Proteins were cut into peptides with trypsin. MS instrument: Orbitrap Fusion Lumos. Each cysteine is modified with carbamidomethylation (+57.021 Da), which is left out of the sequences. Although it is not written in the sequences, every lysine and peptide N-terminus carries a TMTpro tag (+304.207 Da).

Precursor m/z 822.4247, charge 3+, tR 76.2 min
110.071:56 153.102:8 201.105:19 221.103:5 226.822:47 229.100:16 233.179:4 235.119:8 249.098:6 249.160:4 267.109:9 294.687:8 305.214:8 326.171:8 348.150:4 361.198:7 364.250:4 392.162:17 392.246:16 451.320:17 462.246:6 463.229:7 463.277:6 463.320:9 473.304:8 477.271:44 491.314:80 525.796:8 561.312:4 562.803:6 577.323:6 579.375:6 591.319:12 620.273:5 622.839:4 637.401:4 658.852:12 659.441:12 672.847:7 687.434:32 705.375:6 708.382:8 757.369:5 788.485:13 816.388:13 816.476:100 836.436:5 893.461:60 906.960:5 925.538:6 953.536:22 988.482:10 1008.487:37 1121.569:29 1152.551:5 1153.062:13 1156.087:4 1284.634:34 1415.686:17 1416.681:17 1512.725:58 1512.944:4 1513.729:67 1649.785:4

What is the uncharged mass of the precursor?
First m/z − 1.00728, then × 3: 2464.252 Da.

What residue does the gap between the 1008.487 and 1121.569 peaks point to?
Difference 113.082, in line with leucine or isoleucine (L/I) (residue mass 113.084).

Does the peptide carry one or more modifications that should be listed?
Yes, it carries deamidation on Q5.

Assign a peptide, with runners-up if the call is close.
SVPVQ[+0.9840]HPMYIDGQFVTWR [high]

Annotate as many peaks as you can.
110.071 is imm H | 201.105 is int(PM-CO) | 229.100 is int(PM) | 235.119 is int(HP) | 267.109 is int(Q[+0.9840]H) | 305.214 is tag ion | 326.171 is int(PVQ[+0.9840]) | 361.198 is y(2) | 364.250 is a(1) | 392.162 is int(PMY) | 392.246 is b(1) | 462.246 is y(3) | 463.229 is int(PVQ[+0.9840]H) | 463.320 is a(2) | 473.304 is b(2)-H2O | 477.271 is b(6)++ | 491.314 is b(2) | 525.796 is b(7)++ | 561.312 is y(4) | 591.319 is b(8)++ | 620.273 is int(PMYID) | 659.441 is a(4) | 672.847 is b(9)++ | 687.434 is b(4) | 708.382 is y(5) | 788.485 is a(5) | 816.388 is y(13)-H2O++ | 816.476 is b(5) | 836.436 is y(6) | 893.461 is y(7) | 925.538 is a(6) | 953.536 is b(6) | 1008.487 is y(8) | 1121.569 is y(9) | 1284.634 is y(10) | 1415.686 is y(11) | 1416.681 is y(11) isotope | 1512.725 is y(12) | 1513.729 is y(12) isotope | 1649.785 is y(13)

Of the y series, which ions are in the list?
y2, y3, y4, y5, y6, y7, y8, y9, y10, y11, y12 and y13.